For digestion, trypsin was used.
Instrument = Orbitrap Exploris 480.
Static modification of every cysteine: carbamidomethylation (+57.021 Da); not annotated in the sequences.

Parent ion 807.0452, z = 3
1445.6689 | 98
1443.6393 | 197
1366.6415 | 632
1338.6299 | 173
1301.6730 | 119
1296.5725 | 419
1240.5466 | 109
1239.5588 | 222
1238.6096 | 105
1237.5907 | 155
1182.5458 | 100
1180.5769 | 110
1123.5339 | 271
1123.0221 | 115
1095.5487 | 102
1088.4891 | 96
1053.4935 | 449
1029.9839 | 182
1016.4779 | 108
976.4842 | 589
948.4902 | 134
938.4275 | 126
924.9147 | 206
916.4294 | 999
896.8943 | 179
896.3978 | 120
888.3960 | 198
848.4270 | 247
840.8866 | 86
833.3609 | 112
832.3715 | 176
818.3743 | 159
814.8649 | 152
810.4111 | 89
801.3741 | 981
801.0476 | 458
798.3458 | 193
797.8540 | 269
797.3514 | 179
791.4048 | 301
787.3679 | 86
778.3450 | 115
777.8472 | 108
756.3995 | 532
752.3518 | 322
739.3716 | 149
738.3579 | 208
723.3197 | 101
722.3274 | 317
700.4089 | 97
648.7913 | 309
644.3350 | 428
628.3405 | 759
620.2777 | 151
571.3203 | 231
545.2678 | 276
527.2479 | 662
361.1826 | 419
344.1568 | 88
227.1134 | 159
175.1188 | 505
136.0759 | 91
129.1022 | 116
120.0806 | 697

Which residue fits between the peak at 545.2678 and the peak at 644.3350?
Subtraction gives 99.0672, which matches the residue mass of valine (V) (99.0684).

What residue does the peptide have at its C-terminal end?
Arginine, i.e. R.

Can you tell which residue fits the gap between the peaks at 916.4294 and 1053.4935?
A difference of 137.0641 is observed; it matches histidine (H), residue mass 137.0589.

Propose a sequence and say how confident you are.
- SRTAEVFGQFGGEHCQGPIGER [0.99]

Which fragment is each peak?
y1 +R	175.12
y3 +GE	361.18
y5 +PI	571.32
y6 +G	628.34
y7 +Q	756.40
y8 +C	916.43
y9 +H	1053.49
y9^2	527.25
y11 +GE	1239.56
y11^2	620.28
y12 +G	1296.57
y12^2	648.79
y13 +F	1443.64
y13^2	722.33
y15^2 +GQ	814.86
y16^2 +F	888.40
y20^2	1088.49
b5	545.27
b6 +V	644.34
b7 +F	791.40
b8 +G	848.43
b9 +Q	976.48
b11 +FG	1180.58
b12 +G	1237.59
b13 +E	1366.64
b14^2 +H	752.35
b15^2 +C	832.37
b16^2 +Q	896.40
b17^2 +G	924.91
b19^2 +PI	1029.98
y3-NH3	344.16
y7-NH3	739.37
y14-NH3^2	777.85
b2-NH3	227.11
a9	948.49
precursor-H2O^3	801.05
precursor-NH3^3	801.37
imm F	120.08
y14-NH3^2 isotope	778.35
b16^2 isotope	896.89

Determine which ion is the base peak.
Assignment for m/z 916.4294: y8, i.e. the last 8 residues (CQGPIGER), charge 1+.

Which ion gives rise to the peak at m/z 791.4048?
Ion b7 is the peak at m/z 791.4048: the first 7 residues (SRTAEVF), charge 1+.